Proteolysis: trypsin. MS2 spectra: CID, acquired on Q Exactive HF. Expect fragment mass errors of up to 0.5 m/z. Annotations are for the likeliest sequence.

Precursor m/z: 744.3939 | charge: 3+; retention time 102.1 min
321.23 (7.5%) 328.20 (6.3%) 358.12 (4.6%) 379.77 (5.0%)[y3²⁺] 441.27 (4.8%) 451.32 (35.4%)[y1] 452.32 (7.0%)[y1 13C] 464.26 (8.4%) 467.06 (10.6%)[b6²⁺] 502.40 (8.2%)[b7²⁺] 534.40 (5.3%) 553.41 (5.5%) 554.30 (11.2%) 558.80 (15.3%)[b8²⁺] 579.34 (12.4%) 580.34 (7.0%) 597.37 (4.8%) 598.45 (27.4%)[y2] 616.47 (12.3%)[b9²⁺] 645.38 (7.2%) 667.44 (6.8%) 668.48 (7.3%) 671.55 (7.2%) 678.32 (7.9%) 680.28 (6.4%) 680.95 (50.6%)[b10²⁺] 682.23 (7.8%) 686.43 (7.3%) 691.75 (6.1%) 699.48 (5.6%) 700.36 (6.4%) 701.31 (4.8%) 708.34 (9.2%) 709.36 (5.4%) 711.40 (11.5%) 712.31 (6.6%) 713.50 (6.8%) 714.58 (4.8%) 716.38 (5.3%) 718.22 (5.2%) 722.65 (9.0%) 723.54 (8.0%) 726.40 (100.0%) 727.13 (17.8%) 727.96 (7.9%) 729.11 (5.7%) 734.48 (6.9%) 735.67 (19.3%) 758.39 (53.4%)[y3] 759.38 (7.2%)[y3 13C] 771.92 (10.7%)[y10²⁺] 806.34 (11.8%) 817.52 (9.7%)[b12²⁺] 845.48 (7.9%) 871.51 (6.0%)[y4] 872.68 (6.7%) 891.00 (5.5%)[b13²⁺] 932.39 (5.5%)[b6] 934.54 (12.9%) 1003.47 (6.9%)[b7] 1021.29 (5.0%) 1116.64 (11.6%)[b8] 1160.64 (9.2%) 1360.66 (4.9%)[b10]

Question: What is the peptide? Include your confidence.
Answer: [TMTpro]-AQQGNEALDEIC[Carbamidomethyl]FK[TMTpro] (prob. 99%)

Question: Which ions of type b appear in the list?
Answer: b6, b7, b8, b9, b10, b12 and b13.